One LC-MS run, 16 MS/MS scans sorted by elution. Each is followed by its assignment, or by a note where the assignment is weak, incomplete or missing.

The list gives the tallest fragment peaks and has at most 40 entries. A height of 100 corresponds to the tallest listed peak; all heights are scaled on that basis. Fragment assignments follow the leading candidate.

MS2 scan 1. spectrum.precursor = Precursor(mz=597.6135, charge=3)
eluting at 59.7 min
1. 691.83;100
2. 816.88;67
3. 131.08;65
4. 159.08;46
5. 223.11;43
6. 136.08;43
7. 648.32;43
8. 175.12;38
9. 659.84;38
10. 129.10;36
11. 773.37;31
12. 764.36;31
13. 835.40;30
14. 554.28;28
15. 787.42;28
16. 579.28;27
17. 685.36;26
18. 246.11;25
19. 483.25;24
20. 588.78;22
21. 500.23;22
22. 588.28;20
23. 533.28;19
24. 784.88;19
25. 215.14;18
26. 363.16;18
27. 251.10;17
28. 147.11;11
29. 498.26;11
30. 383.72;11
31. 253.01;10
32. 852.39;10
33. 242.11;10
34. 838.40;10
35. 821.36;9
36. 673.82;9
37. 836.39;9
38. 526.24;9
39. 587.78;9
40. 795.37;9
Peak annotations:
- 175.12: y(1) +R
- 764.36: y(7)
- 835.40: y(8) +A
- 554.28: y(10)^2+ +SK(+57.02)
- 648.32: y(12)^2+ +TS
- 691.83: y(13)^2+ +S
- 773.37: y(14)^2+ +Y
- 816.88: y(15)^2+ +S
- 159.08: b(2) +SA
- 246.11: b(3) +S
- 659.84: y(13)-CH4SO^2+
- 784.88: y(15)-CH4SO^2+
- 131.08: a(2)
- 223.11: internal-SY-CO
- 251.10: internal-SY
- 136.08: imm(Y)
Top candidate: SASYSTSSK(+57.02)AGM(+15.99)NTVAR
Certainty: 0.70
Other candidates: something else (confidence 0.30)

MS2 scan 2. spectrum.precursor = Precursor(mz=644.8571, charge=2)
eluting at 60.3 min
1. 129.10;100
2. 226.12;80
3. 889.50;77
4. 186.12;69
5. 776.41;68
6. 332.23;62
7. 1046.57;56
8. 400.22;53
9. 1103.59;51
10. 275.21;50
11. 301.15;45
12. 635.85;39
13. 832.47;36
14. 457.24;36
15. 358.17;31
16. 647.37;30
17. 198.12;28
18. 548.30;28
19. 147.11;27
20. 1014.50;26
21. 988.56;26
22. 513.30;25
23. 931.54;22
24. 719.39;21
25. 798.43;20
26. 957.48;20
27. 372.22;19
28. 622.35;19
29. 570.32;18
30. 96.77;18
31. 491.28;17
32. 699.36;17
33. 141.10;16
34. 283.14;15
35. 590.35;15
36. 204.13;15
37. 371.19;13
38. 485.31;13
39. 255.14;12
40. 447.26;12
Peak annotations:
- 147.11: y(1) +K
- 275.21: y(2) +K
- 491.28: y(4) +TD
- 590.35: y(5) +V
- 776.41: y(6) +E(+57.02)
- 889.50: y(7) +I
- 988.56: y(8) +V
- 1103.59: y(9) +D
- 186.12: b(2) +GK
- 301.15: b(3) +D
- 400.22: b(4) +V
- 513.30: b(5) +I
- 699.36: b(6) +E(+57.02)
- 798.43: b(7) +V
- 1014.50: b(9) +TD
- 129.10: y(1)-H2O
- 372.22: y(3)-H2O
- 283.14: b(3)-H2O
- 635.85: parent-H2O^2+
Top candidate: GKDVIE(+57.02)VTDKK
Certainty: 0.35
Other candidates: GKDVIEVTDK(+57.02)K (confidence 0.30); something else (confidence 0.35)
Localization is not certain.

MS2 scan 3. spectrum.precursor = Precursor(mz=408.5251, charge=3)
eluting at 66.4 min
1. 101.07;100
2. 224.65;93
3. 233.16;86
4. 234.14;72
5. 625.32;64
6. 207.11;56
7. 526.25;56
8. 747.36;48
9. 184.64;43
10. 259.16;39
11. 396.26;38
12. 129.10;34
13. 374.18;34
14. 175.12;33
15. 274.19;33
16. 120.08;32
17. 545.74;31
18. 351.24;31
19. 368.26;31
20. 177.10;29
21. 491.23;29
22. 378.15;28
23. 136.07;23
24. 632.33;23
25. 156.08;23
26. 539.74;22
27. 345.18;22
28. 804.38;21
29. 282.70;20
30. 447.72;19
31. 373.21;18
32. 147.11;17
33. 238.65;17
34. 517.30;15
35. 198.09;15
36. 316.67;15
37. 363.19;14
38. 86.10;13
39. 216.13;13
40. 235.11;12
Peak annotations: none
Top candidate: no confident match

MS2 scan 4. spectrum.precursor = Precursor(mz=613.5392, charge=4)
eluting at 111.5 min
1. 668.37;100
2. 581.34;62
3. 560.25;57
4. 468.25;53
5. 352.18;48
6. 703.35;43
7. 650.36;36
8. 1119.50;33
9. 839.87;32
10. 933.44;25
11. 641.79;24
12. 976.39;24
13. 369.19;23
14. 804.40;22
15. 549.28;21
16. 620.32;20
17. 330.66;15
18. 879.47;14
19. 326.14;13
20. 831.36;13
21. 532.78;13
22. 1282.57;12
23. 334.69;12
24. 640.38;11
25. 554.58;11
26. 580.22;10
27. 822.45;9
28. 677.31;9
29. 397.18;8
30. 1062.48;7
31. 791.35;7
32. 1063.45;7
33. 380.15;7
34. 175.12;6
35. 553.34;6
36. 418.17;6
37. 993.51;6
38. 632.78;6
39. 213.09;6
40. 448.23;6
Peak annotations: none
Top candidate: unidentified

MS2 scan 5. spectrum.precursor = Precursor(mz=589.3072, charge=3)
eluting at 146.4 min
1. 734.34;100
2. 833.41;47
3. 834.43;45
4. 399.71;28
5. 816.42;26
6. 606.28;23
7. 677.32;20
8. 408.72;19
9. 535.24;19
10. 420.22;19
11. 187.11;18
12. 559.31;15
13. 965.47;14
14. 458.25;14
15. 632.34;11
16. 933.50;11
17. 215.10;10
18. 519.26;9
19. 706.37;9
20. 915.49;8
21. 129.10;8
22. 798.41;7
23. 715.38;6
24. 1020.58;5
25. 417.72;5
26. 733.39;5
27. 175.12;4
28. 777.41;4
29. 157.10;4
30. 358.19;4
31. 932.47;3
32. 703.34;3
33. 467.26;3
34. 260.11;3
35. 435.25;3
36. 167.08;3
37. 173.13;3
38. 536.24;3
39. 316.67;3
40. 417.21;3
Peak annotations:
- 175.12: y(1) +R
- 420.22: y(4) +SAS
- 535.24: y(5) +D
- 606.28: y(6) +A
- 677.32: y(7) +A
- 734.34: y(8) +G
- 833.41: y(9) +V
- 417.21: y(9)^2+
- 932.47: y(10) +V
- 167.08: b(2)^2+ +M(+15.99)K(+57.02)
- 519.26: b(4) +SV
- 632.34: b(5) +I
- 316.67: b(5)^2+
- 733.39: b(6) +T
- 834.43: b(7) +T
- 417.72: b(7)^2+
- 933.50: b(8) +V
- 467.26: b(8)^2+
- 715.38: b(6)-H2O
- 358.19: b(6)-H2O^2+
- 816.42: b(7)-H2O
- 408.72: b(7)-H2O^2+
- 915.49: b(8)-H2O
- 458.25: b(8)-H2O^2+
- 129.10: internal-VG-CO
- 157.10: internal-VG
- 187.11: internal-SV
Top candidate: M(+15.99)K(+57.02)SVITTVVGAADSASR
Certainty: 0.45
Other candidates: (+57.02)-M(+15.99)KSVITTVVGAADSASR (confidence 0.25); something else (confidence 0.30)
Localization is not certain.

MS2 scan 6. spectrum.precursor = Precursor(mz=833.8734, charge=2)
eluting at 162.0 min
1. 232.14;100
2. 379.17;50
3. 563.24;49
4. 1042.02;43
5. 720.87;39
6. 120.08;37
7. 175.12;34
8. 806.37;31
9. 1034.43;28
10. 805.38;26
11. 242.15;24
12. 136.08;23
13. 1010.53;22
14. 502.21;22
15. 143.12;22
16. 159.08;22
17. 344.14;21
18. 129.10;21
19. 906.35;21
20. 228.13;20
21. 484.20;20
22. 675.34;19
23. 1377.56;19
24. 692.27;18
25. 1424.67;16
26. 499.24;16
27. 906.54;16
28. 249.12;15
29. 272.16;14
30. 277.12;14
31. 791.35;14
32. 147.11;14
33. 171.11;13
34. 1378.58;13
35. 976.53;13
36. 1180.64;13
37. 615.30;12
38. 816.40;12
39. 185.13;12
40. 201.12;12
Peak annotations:
- 175.12: y(1) +R
- 232.14: y(2) +G
- 379.17: y(3) +M(+15.99)
- 159.08: b(2) +SA
- 272.16: b(3) +I
- 502.21: b(5) +DD
- 615.30: b(6) +L
- 563.24: y(4)-H2O
- 692.27: y(5)-H2O
- 791.35: y(6)-H2O
- 1034.43: y(8)-H2O
- 1377.56: y(11)-H2O
- 484.20: b(5)-H2O
- 344.14: internal-IDD
Top candidate: SAIDDLQDVEW(+15.99)M(+15.99)GR
Certainty: 0.60
Other candidates: something else (confidence 0.40)

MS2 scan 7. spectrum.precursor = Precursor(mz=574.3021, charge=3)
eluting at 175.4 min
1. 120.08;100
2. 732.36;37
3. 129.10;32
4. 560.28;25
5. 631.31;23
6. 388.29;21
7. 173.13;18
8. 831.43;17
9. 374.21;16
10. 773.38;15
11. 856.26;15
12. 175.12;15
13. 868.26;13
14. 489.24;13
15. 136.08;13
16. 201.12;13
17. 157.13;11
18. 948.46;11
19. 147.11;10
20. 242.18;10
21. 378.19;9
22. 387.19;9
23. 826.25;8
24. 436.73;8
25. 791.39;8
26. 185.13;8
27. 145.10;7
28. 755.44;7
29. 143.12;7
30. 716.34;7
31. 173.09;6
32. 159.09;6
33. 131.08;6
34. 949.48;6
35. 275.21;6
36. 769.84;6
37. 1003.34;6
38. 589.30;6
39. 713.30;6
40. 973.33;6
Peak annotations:
- 175.12: y(1) +R
- 374.21: y(4) +AAG
- 489.24: y(5) +D
- 560.28: y(6) +A
- 631.31: y(7) +A
- 732.36: y(8) +T
- 831.43: y(9) +V
- 589.30: b(5)
- 791.39: b(7) +TT
- 773.38: b(7)-H2O
- 387.19: b(7)-H2O^2+
- 436.73: b(8)-H2O^2+
Top candidate: M(+15.99)KS(+27.99)VVTTVVTAADAAGR
Certainty: 0.40
Other candidates: M(+15.99)K(+27.99)SVVTTVVTAADAAGR (confidence 0.30); (+27.99)-M(+15.99)KSVVTTVVTAADAAGR (confidence 0.15); something else (confidence 0.15)
Localization is not certain.

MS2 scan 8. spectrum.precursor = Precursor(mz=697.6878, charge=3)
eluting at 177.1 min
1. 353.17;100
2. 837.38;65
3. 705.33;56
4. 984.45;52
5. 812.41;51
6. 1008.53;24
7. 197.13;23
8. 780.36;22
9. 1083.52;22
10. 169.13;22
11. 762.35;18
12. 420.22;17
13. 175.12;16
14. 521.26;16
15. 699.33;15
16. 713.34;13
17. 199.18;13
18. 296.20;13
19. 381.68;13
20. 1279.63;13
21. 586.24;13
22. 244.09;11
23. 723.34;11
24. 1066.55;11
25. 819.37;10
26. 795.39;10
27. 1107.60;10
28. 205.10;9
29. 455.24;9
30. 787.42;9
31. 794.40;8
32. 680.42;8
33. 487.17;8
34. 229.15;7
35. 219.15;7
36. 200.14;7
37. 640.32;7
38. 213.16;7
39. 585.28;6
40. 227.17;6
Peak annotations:
- 175.12: y(1) +R
- 420.22: y(4) +SAS
- 521.26: y(5) +T
- 723.34: y(6) +W(+15.99)
- 780.36: y(7) +G
- 837.38: y(8) +G
- 984.45: y(9) +F
- 1083.52: y(10) +V
- 1279.63: y(12) +PV
- 640.32: y(12)^2+
- 227.17: b(2) +LI
- 585.28: b(5) +DQD
- 713.34: b(6) +Q
- 812.41: b(7) +V
- 1008.53: b(9) +PV
- 1107.60: b(10) +V
- 705.33: y(6)-H2O
- 353.17: y(6)-H2O^2+
- 762.35: y(7)-H2O
- 381.68: y(7)-H2O^2+
- 819.37: y(8)-H2O
- 794.40: b(7)-H2O
- 795.39: b(7)-NH3
- 199.18: a(2)
- 169.13: internal-VP-CO
- 197.13: internal-VP
- 205.10: internal-FG
- 244.09: internal-DQ
- 296.20: internal-VPV
- 487.17: internal-DQDQ
Top candidate: LIDQDQVPVVFGGW(+15.99)TSASR
Certainty: 0.90

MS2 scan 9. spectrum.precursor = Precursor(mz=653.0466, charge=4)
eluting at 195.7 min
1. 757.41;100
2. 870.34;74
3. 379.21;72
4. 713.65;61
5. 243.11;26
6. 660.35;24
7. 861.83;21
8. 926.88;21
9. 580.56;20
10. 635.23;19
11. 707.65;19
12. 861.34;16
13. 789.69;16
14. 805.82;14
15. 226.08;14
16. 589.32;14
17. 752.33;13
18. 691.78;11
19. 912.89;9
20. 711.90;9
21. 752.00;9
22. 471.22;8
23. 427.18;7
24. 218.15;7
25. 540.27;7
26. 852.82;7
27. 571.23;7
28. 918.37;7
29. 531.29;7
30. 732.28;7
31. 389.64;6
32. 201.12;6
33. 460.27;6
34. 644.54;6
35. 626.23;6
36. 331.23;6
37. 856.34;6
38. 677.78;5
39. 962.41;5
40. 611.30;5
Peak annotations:
- 218.15: y(2) +AK
- 331.23: y(3) +L
- 460.27: y(4) +E
- 589.32: y(5) +E
- 660.35: y(6) +A
- 757.41: y(7) +P
- 379.21: y(7)^2+
- 611.30: y(16)^3+
- 713.65: y(19)^3+ +PGD(+37.96)
- 752.00: y(20)^3+ +D
- 789.69: y(21)^3+ +I
- 243.11: b(2) +NQ
- 471.22: b(4) +ID
- 732.28: b(13)^2+
- 805.82: b(14)^2+ +F
- 870.34: b(15)^2+ +E
- 926.88: b(16)^2+ +L
- 201.12: y(2)-NH3
- 226.08: b(2)-NH3
- 861.34: b(15)-H2O^2+
- 861.83: b(15)-NH3^2+
- 918.37: b(16)-NH3^2+
- 427.18: internal-PAEE
- 540.27: internal-PAEEL
- 752.33: y(20)^3+ iso1
Top candidate: NQIDPGDGEDRDLFELPAEELAK with a potassium ion in place of a proton (+37.956 Da) (unlocalised)
Certainty: 0.90

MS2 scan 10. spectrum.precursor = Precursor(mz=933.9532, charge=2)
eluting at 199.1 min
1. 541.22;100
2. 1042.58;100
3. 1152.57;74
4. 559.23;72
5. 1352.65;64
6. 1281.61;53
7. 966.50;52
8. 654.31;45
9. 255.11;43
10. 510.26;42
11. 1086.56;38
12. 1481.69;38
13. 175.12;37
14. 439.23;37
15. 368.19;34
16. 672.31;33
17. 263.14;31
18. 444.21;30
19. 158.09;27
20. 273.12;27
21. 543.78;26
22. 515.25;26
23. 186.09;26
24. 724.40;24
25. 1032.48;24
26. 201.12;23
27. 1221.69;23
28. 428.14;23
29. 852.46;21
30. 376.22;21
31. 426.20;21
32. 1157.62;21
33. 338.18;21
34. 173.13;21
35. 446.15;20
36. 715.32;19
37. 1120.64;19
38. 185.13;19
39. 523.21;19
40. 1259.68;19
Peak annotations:
- 175.12: y(1) +R
- 338.18: y(2) +Y
- 439.23: y(3) +T
- 510.26: y(4) +A
- 724.40: y(6) +TL
- 852.46: y(7) +Q
- 966.50: y(8) +N
- 1152.57: y(9) +W
- 1281.61: y(10) +E
- 1352.65: y(11) +A
- 1481.69: y(12) +E
- 186.09: b(2) +(+57.02)-GA
- 273.12: b(3) +S
- 515.25: b(5) +LE
- 715.32: b(7) +AE
- 255.11: b(3)-H2O
- 368.19: b(4)-H2O
- 158.09: a(2)
- 173.13: internal-SL-CO
- 185.13: internal-LA
- 201.12: internal-SL
Top candidate: (+57.02)-GASLEAEWNQTLATYR
Certainty: 0.70
Other candidates: something else (confidence 0.30)

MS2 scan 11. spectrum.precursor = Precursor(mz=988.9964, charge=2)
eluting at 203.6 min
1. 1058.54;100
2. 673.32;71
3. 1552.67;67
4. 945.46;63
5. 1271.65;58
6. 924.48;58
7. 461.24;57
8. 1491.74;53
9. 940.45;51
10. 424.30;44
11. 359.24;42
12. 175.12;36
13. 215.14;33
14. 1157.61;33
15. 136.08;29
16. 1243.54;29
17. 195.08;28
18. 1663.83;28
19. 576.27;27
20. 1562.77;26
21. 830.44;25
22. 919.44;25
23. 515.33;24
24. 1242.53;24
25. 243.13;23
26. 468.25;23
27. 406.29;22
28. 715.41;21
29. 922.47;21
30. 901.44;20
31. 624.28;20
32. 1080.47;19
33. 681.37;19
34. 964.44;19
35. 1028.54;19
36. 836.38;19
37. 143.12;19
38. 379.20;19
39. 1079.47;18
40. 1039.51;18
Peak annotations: none
Top candidate: unknown

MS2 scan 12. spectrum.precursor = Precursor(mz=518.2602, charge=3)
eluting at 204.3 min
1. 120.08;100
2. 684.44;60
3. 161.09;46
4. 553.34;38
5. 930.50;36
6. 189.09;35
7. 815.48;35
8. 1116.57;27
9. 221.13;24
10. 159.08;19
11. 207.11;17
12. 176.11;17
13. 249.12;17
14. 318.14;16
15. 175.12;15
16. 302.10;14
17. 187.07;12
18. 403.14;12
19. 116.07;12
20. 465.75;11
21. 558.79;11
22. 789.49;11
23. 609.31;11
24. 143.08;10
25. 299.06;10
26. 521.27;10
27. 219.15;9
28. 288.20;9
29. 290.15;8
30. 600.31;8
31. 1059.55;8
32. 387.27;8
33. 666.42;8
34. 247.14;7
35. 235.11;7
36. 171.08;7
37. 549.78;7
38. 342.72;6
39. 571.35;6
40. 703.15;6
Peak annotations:
- 175.12: y(1) +R
- 288.20: y(2) +L
- 387.27: y(3) +V
- 571.35: y(5) +T(-18.01)T
- 684.44: y(6) +L
- 342.72: y(6)^2+
- 815.48: y(7) +M
- 930.50: y(8) +D
- 465.75: y(8)^2+
- 1059.55: y(9) +E
- 1116.57: y(10) +G
- 558.79: y(10)^2+
- 609.31: y(11)^2+ +T
- 189.09: b(2) +TS
- 553.34: y(5)-H2O
- 666.42: y(6)-H2O
- 521.27: y(9)-H2O^2+
- 549.78: y(10)-H2O^2+
- 600.31: y(11)-H2O^2+
- 171.08: b(2)-H2O
- 318.14: b(3)-H2O
- 161.09: a(2)
- 159.08: internal-TG
- 187.07: internal-GE
- 207.11: internal-SF-CO
- 221.13: internal-FT-CO
- 235.11: internal-SF
- 249.12: internal-FT
- 302.10: internal-GED
- 403.14: internal-TGED
- 120.08: imm(F)
Top candidate: TSFTGEDMLT(-18.01)TVLR
Certainty: 0.45
Other candidates: TSFTGEDMLTT(-18.01)VLR (confidence 0.45)
Localization is not certain.

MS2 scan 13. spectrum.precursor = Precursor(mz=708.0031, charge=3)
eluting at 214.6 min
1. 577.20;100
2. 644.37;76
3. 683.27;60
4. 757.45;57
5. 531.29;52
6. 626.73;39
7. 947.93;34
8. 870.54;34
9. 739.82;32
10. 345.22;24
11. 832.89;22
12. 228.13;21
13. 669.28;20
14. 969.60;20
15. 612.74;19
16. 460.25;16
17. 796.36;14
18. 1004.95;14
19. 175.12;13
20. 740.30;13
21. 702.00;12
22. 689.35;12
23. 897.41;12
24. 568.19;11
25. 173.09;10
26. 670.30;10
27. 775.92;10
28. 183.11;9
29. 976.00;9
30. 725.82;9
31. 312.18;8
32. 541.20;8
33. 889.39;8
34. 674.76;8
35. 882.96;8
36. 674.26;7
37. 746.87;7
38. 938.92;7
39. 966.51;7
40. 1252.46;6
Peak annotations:
- 175.12: y(1) +R
- 345.22: y(3) +VA
- 460.25: y(4) +D
- 531.29: y(5) +A
- 644.37: y(6) +L
- 757.45: y(7) +I
- 870.54: y(8) +L
- 969.60: y(9) +V
- 746.87: y(14)^2+
- 832.89: y(16)^2+ +GD
- 897.41: y(17)^2+ +E
- 947.93: y(18)^2+ +T
- 1004.95: y(19)^2+ +N
- 228.13: b(2) +LN
- 1252.46: b(12)
- 938.92: y(18)-H2O^2+
- 702.00: parent-H2O^3+
Top candidate: LNTEGDDSPADVLILADVAR + a calcium ion in place of two protons (+37.947 Da) (site open)
Certainty: 0.90

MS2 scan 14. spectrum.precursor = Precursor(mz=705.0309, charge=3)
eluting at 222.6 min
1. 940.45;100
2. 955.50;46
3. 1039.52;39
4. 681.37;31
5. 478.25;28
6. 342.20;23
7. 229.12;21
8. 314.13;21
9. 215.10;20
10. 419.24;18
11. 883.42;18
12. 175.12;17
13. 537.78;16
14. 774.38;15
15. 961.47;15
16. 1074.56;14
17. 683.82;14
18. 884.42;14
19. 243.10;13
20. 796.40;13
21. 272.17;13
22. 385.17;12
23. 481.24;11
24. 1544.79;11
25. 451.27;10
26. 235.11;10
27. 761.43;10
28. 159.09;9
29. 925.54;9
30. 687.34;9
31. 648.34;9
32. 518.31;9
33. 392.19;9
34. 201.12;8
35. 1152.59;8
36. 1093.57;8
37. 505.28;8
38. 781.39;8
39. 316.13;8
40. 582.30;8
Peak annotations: none
Top candidate: not identified

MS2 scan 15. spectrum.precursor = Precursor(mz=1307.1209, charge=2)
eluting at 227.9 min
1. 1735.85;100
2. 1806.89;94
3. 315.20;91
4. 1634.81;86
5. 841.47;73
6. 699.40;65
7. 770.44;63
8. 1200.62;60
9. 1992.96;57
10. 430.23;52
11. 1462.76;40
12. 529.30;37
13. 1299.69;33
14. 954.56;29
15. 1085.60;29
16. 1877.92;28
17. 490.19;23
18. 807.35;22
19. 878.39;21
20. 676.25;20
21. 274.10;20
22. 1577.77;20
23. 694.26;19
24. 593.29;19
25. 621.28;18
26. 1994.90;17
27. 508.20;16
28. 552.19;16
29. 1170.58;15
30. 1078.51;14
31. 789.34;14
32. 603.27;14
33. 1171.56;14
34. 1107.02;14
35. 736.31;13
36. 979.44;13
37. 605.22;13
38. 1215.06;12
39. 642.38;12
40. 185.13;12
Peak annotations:
- 315.20: y(3) +PAK
- 430.23: y(4) +D
- 529.30: y(5) +V
- 642.38: y(6) +I
- 699.40: y(7) +G
- 770.44: y(8) +A
- 841.47: y(9) +A
- 954.56: y(10) +L
- 1085.60: y(11) +M
- 1200.62: y(12) +D
- 1299.69: y(13) +V
- 1462.76: y(14) +Y
- 1577.77: y(15) +D
- 1634.81: y(16) +G
- 1735.85: y(17) +T
- 1806.89: y(18) +A
- 1877.92: y(19) +A
- 1992.96: y(20) +N(+0.98)
- 1078.51: y(21)^2+ +Y
- 1107.02: y(22)^2+ +G
- 1215.06: y(24)^2+ +SE
- 185.13: b(2) +AI
- 621.28: b(6)
- 736.31: b(7) +N(+0.98)
- 807.35: b(8) +A
- 878.39: b(9) +A
- 979.44: b(10) +T
- 603.27: b(6)-H2O
- 789.34: b(8)-H2O
- 593.29: a(6)
- 274.10: internal-SEG
Top candidate: AISEGYN(+0.98)AATGDYVDMLAAGIVDPAK
Certainty: 0.99

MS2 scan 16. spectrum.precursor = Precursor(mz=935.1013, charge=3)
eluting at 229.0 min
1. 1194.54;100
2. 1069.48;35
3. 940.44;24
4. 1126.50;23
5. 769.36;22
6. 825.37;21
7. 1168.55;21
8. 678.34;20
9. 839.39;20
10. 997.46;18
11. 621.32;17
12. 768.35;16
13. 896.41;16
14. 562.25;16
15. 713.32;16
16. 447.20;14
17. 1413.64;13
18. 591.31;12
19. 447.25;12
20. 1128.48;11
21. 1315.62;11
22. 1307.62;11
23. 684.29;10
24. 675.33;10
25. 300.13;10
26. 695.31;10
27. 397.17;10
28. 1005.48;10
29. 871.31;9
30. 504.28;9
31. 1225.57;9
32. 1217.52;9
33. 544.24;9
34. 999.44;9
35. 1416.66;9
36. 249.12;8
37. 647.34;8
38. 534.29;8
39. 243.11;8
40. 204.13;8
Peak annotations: none
Top candidate: none found

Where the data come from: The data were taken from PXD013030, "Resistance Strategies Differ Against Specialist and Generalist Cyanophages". Experimental condition: organism: Synechococcus; treatment: cyanophage infection. Cleaved with trypsin. Fragmentation by HCD; spectra measured on Q Exactive.